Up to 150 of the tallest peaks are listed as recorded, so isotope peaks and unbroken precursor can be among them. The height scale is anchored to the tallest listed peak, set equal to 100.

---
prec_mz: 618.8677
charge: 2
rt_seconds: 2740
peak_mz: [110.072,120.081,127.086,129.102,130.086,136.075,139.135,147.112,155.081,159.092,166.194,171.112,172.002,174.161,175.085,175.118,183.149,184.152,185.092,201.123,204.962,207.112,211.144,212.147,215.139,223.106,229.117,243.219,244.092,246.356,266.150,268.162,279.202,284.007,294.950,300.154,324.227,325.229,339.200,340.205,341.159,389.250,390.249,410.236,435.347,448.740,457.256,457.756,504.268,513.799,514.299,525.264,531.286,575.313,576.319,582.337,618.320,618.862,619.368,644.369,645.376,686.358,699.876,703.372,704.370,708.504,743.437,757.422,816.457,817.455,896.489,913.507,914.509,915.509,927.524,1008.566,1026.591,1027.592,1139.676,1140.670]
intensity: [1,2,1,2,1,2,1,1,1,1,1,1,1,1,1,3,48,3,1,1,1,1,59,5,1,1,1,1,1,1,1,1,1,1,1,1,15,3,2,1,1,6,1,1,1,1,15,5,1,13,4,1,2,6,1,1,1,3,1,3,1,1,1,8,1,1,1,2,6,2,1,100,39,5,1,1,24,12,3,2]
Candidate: PILPLQAN[Deamidated]LTR
Certainty: 0.98
Mods: deamidation on N8
Molecular formula: C56H97N15O16
Share of listed intensity explained: 90%
Backbone bonds with an ion: 8 of 10
Protein match: Cyclic AMP-responsive element-binding protein 3 (CREB3, O43889)
Location: 341-351
Organism: Homo sapiens
Observed mass: 1235.721 Da
Ion assignments: 175.118 is y1, 389.250 is y3, 575.313 is y5, 703.372 is y6, 816.457 is y7, 913.507 is y8, 457.256 is y8^2, 1026.591 is y9, 513.799 is y9^2, 1139.676 is y10, 211.144 is b2, 324.227 is b3, 896.489 is y8-17, 448.740 is y8-17^2, 183.149 is a2, 201.123 is int N[Deamidated]L-28, 215.139 is int LT, 229.117 is int N[Deamidated]L, 300.154 is int AN[Deamidated]L, 339.200 is int PLQ, 410.236 is int PLQA, 525.264 is int PLQAN[Deamidated], 184.152 is a2 isotope, 212.147 is b2 isotope, 325.229 is b3 isotope, 340.205 is int PLQ isotope, 390.249 is y3 isotope, 457.756 is y8^2 isotope, 514.299 is y9^2 isotope, 576.319 is y5 isotope, 704.370 is y6 isotope, 817.455 is y7 isotope, 914.509 is y8 isotope, 915.509 is y8 2nd isotope, 1027.592 is y9 isotope, 1140.670 is y10 isotope

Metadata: The sample originates from Homo sapiens. How were the ions fragmented? By HCD.